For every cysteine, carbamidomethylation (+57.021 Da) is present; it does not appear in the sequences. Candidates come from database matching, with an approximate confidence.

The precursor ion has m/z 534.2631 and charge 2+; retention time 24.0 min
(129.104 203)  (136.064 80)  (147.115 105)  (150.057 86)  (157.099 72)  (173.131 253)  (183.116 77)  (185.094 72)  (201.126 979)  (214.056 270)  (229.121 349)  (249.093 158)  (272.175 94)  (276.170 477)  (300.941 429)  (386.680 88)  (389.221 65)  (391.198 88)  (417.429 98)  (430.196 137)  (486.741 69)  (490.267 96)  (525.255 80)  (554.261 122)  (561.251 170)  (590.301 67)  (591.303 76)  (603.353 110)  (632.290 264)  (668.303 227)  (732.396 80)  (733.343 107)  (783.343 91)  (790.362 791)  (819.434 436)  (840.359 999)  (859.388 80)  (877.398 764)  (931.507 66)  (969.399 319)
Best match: TM(ox)SELTGGQK
Conf.: 0.90
Elemental formula: C42H74N12O18S; Precursor error: +14.2 ppm; Intensity explained: 15%; Bond coverage: 6 of 9; Neutral mass: 1066.512 Da; Residues whose order the peaks leave open: T1-M2, G7-Q9
Annotated peaks:
m/z 147.115: y1
m/z 389.221: y4
m/z 490.267: y5
m/z 603.353: y6
m/z 732.396: y7
m/z 819.434: y8
m/z 249.093: b2
m/z 129.104: y1-18
m/z 185.094: b2-64
m/z 525.255: prec-18^2

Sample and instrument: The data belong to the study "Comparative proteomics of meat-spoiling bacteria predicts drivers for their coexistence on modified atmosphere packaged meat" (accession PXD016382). Sample conditions: material: bacterial cells; medium: meat simulation medium; time: exponential growth phase. Proteolysis: trypsin. Instrument: Q Exactive HF-X (fragmentation by HCD).